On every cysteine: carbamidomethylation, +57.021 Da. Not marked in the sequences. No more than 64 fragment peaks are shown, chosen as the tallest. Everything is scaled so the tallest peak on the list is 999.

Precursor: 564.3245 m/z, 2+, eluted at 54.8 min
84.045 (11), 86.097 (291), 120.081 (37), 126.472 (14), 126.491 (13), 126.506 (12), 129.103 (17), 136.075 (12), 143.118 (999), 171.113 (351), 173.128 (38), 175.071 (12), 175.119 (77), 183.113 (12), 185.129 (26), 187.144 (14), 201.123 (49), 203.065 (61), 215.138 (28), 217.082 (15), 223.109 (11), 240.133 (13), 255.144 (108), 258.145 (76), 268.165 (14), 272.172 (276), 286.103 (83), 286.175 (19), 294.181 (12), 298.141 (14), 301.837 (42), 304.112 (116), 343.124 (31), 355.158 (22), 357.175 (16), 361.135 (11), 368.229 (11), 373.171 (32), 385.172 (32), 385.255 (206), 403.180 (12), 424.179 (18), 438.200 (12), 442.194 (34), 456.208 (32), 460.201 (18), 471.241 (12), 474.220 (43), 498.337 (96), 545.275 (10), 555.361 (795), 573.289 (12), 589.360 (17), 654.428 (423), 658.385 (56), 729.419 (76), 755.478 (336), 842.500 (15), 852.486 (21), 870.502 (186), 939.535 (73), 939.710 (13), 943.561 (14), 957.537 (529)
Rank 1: GISDTVGLLPR, confident, 99%
Modified residues: none
Formula: C49H86N14O16
Intensity explained: 89%
Bonds covered: 9 of 10
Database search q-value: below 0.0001
From protein: Alpha-mannosidase (SMACR_00353, A0A8S8ZHH8)
Residues the ladder does not order: G1-I2
Matched peaks: imm. L/I = 86.10; a2 = 143.12; b2 = 171.11; int IS-CO = 173.13; int SD-CO = 175.07; y1 = 175.12; int IS-H2O = 183.11; int IS = 201.12; int SD = 203.07; int DT = 217.08; b3-H2O = 240.13; y2-NH3 = 255.14; b3 = 258.15; y2 = 272.17; int SDT-H2O = 286.10; int SDT = 304.11; b4-H2O = 355.16; y3-NH3 = 368.23; b4 = 373.17; y3 = 385.26; int SDTV = 403.18; b5-H2O = 456.21; b5 = 474.22; y4 = 498.34; y5 = 555.36; b6 = 573.29; y6 = 654.43; y7 = 755.48; y8-H2O = 852.49; y8 = 870.50; y9-H2O = 939.54; y9 = 957.54

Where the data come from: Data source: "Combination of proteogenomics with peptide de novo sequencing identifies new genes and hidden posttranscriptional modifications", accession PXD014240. organism=Sordaria macrospora. Conditions of this sample: strain: R19027 (wild type); genotype: wild type; genome: PRJNA391581; material: mycelium; time: 7 days; medium: BMM liquid medium; method: trypsin digestion, pH 8. The sample was digested using trypsin.